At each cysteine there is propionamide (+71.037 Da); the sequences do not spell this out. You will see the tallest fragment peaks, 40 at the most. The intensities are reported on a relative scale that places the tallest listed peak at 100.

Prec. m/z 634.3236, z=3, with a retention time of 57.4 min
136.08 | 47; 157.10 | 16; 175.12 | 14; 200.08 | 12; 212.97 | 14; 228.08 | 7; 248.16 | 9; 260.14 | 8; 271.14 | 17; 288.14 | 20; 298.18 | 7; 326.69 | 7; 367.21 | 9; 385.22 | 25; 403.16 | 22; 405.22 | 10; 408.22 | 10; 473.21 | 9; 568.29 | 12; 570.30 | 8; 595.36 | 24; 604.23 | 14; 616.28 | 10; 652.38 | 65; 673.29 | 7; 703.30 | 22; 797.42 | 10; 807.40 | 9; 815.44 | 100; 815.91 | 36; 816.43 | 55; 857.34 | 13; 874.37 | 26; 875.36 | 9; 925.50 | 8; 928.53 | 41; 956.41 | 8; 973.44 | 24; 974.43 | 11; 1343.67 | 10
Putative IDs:
- VGNPW[Trp->Kynurenin]DSNVLYGPLHTK: 0.85
- none of these: 0.15
Mods: oxidation to kynurenine on W5; Elemental formula: C86H129N23O26; Calculated monoisotopic mass: 1899.9479 Da; Precursor mass error: +0.6 ppm; Explained intensity: 78%; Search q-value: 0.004; From protein: Alpha-aminoadipic semialdehyde dehydrogenase (ALDH7A1, Q2KJC9); Species: Bos taurus; Observed mass: 1899.949 Da; Order not shown by the fragments: V1-G2, P4-W5, S7-N8, P13-L14, T16-K17
What each peak is:
136.08 | 47 = imm. Y; 157.10 | 16 = b2; 175.12 | 14 = ?; 200.08 | 12 = ?; 212.97 | 14 = ?; 228.08 | 7 = ?; 248.16 | 9 = y2; 260.14 | 8 = internal PW[Trp->Kynurenin]-CO; 271.14 | 17 = b3; 288.14 | 20 = internal PW[Trp->Kynurenin]; 298.18 | 7 = y5^2+; 326.69 | 7 = y6^2+; 367.21 | 9 = y3-H2O; 385.22 | 25 = y3; 403.16 | 22 = internal PW[Trp->Kynurenin]D; 405.22 | 10 = internal GPLH; 408.22 | 10 = y7^2+; 473.21 | 9 = ?; 568.29 | 12 = ?; 570.30 | 8 = ?; 595.36 | 24 = y5; 604.23 | 14 = internal PW[Trp->Kynurenin]DSN; 616.28 | 10 = ?; 652.38 | 65 = y6; 673.29 | 7 = b6; 703.30 | 22 = internal PW[Trp->Kynurenin]DSNV; 797.42 | 10 = y7-H2O; 807.40 | 9 = y14-NH3^2+; 815.44 | 100 = y7; 815.91 | 36 = y14^2+; 816.43 | 55 = ?; 857.34 | 13 = b8-NH3; 874.37 | 26 = b8; 875.36 | 9 = ?; 925.50 | 8 = ?; 928.53 | 41 = y8; 956.41 | 8 = b9-NH3; 973.44 | 24 = b9; 974.43 | 11 = ?; 1343.67 | 10 = y12

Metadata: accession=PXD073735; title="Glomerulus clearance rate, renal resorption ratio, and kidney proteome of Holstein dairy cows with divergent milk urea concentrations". Sampled organism(s): Bos taurus. Sample conditions: strain: German Holstein; material: kidney cortex and medulla; medium: total mixed ration, 15% crude protein. Protease for the digest: trypsin. Recorded on Q Exactive HF.